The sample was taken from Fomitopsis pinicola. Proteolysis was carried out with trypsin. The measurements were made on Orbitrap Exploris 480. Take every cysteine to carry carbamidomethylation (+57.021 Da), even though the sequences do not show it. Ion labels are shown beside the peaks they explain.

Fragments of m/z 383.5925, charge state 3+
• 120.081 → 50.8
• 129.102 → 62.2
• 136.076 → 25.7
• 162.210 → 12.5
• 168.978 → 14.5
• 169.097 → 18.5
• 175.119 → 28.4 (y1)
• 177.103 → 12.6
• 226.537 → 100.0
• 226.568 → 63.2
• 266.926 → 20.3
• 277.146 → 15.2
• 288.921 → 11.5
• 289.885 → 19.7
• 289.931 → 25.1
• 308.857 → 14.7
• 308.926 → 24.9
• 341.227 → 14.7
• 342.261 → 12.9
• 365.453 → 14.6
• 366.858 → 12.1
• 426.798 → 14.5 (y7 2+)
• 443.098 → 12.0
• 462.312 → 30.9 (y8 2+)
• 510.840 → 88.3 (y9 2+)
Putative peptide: KPAVLIVRPR
Certainty: highly likely
Modified residues: none
Monoisotopic mass: 1147.7553 Da
Precursor mass error: +0.3 ppm
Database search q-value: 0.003
Measured neutral mass: 1147.756 Da
Termini: one end was not made by the enzyme
Stretches of unproven order: V4-P9